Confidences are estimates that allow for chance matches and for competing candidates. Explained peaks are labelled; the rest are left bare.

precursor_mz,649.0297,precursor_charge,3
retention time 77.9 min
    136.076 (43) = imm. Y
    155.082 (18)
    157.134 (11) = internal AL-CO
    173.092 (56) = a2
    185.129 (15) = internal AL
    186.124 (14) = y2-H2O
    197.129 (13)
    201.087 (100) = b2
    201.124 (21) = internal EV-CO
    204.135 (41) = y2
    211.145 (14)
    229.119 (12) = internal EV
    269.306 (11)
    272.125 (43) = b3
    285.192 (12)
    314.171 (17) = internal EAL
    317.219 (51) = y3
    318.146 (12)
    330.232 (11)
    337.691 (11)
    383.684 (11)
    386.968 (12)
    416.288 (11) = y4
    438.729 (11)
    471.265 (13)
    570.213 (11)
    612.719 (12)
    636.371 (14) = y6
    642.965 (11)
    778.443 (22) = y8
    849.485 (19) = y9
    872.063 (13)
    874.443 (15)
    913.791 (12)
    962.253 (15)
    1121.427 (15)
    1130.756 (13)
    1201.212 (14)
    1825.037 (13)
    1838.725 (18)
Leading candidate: AEALEVIAEAVAAAGYVLGK (confidence 90%)
Mods: none
Molecular formula: C88H145N21O28
Theoretical neutral mass: 1944.0568 Da
Precursor mass error: +5.4 ppm
Explained intensity: 61%
Backbone bonds with an ion: 8 of 19
Source protein: Enolase (eno, A0A191W6B1)
Location: 220-239
Residues the ladder does not order: A1-E2, L4-V11, G15-Y16, G19-K20

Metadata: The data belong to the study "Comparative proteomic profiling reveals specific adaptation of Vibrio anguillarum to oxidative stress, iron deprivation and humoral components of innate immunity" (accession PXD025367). This one is from Vibrio anguillarum. Digestion enzyme: trypsin. Precursors were fragmented using HCD; instrument: Q Exactive.